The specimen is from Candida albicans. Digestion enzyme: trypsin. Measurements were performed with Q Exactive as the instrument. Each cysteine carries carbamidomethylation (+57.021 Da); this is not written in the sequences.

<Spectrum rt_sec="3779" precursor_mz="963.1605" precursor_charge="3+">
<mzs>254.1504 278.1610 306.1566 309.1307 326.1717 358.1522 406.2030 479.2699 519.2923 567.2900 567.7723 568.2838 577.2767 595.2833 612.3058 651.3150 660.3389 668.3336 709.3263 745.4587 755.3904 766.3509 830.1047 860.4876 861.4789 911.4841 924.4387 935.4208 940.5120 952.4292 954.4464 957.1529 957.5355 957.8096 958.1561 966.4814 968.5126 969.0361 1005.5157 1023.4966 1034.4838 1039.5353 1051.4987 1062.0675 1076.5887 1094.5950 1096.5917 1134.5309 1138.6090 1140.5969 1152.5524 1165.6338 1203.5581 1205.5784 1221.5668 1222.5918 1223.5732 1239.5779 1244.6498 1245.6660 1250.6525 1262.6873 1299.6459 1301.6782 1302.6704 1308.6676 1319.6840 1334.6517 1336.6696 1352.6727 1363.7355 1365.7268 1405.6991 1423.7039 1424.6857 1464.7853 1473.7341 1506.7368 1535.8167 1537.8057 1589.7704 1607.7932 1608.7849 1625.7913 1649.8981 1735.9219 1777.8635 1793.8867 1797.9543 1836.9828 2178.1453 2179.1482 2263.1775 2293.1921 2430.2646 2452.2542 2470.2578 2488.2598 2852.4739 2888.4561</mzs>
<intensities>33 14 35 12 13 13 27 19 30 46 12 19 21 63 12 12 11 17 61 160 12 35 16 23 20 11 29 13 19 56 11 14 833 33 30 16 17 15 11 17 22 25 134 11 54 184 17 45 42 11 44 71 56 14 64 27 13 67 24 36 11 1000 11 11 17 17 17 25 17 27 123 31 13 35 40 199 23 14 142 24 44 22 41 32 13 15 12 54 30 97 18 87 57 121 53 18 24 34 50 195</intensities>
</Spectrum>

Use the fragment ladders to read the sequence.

The precursor at m/z 963.1605, charge 3+, has a neutral mass of 2886.460 Da.

The y ions, taken from the C-terminus, build up from water plus a proton (19.018):
y? 406.2030: +387.1852 = residues left unassigned
y? 519.2923: +113.0893 = L/I
y? 745.4587: +226.1664 = tentatively L/I + L/I
y? 860.4876: +115.0289 = D
y? 957.5355: +97.0479 = P
y? 1094.5950: +137.0595 = H
y? 1165.6338: +71.0388 = A
y? 1262.6873: +97.0535 = P
y? 1363.7355: +101.0482 = T
y? 1464.7853: +101.0498 = T
y? 1535.8167: +71.0314 = A
y? 1735.9219: +200.1052 = a mass that would fit L/I + S, or T + V
y? 1836.9828: +101.0609 = T
y? 2179.1482: +342.1654 = a mass that would fit R + W
y? 2293.1921: +114.0439 = N
y? 2430.2646: +137.0725 = H
Last y ion to MH+: 457.20 = residues left unassigned

b series, read from the N-terminus, starting from a proton (1.007):
b? 595.2833: +594.2760 = residues left unassigned
b? 709.3263: +114.0430 = N
b? 766.3509: +57.0246 = G
b? 952.4292: +186.0783 = W
b? 1051.4987: +99.0695 = V
b? 1152.5524: +101.0537 = T
b? 1239.5779: +87.0255 = S
b? 1352.6727: +113.0948 = L/I
b? 1423.7039: +71.0312 = A
b? 1625.7913: +202.0874 = a mass that would fit A + M, or T + T
b? 1793.8867: +168.0954 = a mass that would fit A + P

So far the sequence reads <gap 457.20>HNGWVTSLATTPAHPD<gap 226.1664>L<gap 387.1852>, with masses in place of the unread parts. Leu and Ile weigh the same, so both are written L.

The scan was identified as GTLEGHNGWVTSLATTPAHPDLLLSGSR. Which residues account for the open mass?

The gap of 457.20 is GTLEG, calculated 457.217.
The gap of 226.1664 is LL, calculated 226.168.
The gap of 387.1852 is SGSR, calculated 387.187.
Peptide mass: 2886.462 Da (calculated).

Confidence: secure, 99%
Peak identities: 1262.6873 [y12], 957.5355 [y9], 1464.7853 [y14], 1094.5950 [y10], 745.4587 [y7], 1535.8167 [y15], 1051.4987 [b10], 1363.7355 [y13], 2293.1921 [y22], 1836.9828 [y18], 2179.1482 [y21], 1165.6338 [y11], 1239.5779 [b12], 1221.5668 [b12-H2O], 595.2833 [b6], 709.3263 [b7], 952.4292 [b9], 1793.8867 [b18], 1076.5887 [y10-H2O], 2430.2646 [y23], 567.2900 [a6], 1134.5309 [b11-H2O], 1152.5524 [b11], 1608.7849 [b16-NH3], 1245.6660 [y12-NH3], 1423.7039 [b14], 306.1566 [int(PAH)], 766.3509 [b8], 254.1504 [b3-H2O], 1625.7913 [b16], 519.2923 [y5], 924.4387 [a9], 406.2030 [y4], 1352.6727 [b13], 1334.6517 [b13-H2O], 2470.2578 [y24-NH3], 860.4876 [y8], 1034.4838 [b10-NH3], 1607.7932 [b16-H2O], 577.2767 [b6-H2O], 479.2699 [y9++], 940.5120 [y9-NH3], 1308.6676 [y25++], 1023.4966 [a10], 1735.9219 [y17], 957.1529 [parent-H2O+++], 1506.7368 [b15-H2O], 326.1717 [int(PDL)], 358.1522 [int(NGW)], 1405.6991 [b14-H2O], 309.1307 [int(GHN)], 567.7723 [b11-H2O++], 1299.6459 [y25-H2O++]